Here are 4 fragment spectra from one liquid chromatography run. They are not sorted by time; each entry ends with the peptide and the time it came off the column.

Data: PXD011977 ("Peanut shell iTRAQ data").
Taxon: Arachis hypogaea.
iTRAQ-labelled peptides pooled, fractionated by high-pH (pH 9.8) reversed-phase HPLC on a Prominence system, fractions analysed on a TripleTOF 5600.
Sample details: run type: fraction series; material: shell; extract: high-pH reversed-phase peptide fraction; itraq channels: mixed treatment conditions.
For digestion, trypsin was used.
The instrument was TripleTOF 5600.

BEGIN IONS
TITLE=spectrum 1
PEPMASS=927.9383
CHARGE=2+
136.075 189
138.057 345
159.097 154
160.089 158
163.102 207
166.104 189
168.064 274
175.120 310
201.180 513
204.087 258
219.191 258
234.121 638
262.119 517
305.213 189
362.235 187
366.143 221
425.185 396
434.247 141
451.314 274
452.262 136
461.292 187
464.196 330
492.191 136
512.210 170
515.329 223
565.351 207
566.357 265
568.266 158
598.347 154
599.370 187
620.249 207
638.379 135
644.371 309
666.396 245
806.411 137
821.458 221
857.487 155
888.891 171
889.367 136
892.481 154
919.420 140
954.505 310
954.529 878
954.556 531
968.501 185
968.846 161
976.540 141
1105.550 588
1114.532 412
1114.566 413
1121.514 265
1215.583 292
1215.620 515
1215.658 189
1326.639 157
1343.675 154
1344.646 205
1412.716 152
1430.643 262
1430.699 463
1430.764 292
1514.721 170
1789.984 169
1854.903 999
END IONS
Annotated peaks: y(1) +R 175.12; y(4) +QLV 515.33; y(5) +E 644.37; y(7) +NV 857.49; y(8) +P 954.53; y(9) +C[+57.0215] 1114.57; y(10) +T 1215.62; y(11) +Q 1343.68; y(12) +S 1430.70; b(2) +NF 262.12; b(3) +Y 425.19; b(4) +S 512.21; y(11)-NH3 1326.64; y(12)-H2O 1412.72; a(2) 234.12; p-NH3++ 919.42; immonium Y 136.08
Leading candidate: NFYSQTC[+57.0215]PNVEQLVR (0.99)
RT: 25.7 min

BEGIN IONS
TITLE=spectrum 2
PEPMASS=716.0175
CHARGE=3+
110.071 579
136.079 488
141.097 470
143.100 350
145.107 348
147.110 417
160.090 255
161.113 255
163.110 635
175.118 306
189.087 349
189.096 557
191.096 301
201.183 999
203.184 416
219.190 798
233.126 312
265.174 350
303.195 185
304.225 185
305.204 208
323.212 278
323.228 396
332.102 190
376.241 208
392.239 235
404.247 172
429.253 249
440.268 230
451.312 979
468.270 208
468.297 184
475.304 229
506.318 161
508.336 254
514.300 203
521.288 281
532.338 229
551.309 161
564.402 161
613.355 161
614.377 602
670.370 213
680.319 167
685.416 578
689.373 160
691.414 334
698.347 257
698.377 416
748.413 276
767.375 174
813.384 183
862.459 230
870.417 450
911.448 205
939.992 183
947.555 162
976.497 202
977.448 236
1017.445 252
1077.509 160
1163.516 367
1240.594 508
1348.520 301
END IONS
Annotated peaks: y(1) +K[+304.2054] 451.31; y(2) +Y 614.38; y(3) +A 685.42; b(1) +[+304.2054]-Y 468.27; b(3) +TE 698.38; b(4) +N[+0.9840] 813.38; b(5) +G 870.42; b(6) +M[+15.9949] 1017.45; b(9) +SED 1348.52; b(2)-H2O 551.31; a(3) 670.37
Leading candidate: [+304.2054]-YTEN[+0.9840]GM[+15.9949]SEDLAYK[+304.2054] (0.98)
RT: 13.0 min

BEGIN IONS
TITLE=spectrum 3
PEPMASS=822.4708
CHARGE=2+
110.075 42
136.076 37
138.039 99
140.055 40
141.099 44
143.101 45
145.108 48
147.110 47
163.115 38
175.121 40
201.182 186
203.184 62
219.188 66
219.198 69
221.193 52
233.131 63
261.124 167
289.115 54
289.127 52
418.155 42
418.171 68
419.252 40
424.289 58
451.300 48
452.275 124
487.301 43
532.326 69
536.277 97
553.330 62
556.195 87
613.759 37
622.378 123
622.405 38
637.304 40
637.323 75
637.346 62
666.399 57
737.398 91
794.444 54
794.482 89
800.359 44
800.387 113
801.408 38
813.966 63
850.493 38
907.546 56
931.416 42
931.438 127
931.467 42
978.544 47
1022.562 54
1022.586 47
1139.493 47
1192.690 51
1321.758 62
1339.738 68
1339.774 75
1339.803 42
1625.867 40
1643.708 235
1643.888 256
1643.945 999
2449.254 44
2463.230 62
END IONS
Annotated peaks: y(3) +GK[+304.2054]N 622.38; y(4) +N[+0.9840] 737.40; y(5) +L 850.49; y(6) +Q 978.54; y(8) +TL 1192.69; b(1) +[+304.2054]-F 452.28; b(2) +T 553.33; b(4) +LQ 794.48; b(5) +L 907.55; b(6) +N[+0.9840] 1022.59; a(1) 424.29; p-NH3++ 813.97; p 1643.95
Leading candidate: [+304.2054]-FTLQLN[+0.9840]GK[+304.2054]N (0.99)
RT: 22.0 min

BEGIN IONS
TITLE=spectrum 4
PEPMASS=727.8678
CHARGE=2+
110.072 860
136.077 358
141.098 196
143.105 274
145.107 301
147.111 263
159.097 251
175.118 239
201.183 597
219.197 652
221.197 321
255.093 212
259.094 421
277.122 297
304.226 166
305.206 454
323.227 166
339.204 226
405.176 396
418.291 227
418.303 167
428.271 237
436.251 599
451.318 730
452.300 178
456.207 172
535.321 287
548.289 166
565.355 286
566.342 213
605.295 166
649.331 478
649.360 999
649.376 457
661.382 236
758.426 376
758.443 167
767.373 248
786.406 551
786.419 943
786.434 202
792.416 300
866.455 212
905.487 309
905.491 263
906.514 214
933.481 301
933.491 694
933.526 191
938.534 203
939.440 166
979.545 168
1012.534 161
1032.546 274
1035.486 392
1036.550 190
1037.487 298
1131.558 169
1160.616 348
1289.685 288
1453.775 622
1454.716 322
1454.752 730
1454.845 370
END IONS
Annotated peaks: b(1) +[+304.2054]-M 436.25; b(2) +V 535.32; b(3) +N 649.36; b(4) +H 786.42; b(5) +F 933.49; b(6) +V 1032.55; b(7) +Q 1160.62; y(2)-H2O 277.12; y(3)-H2O 405.18; a(4) 758.43; a(5) 905.49; immonium H 110.07
Leading candidate: [+304.2054]-MVNHFVQEF (0.99)
RT: 33.8 min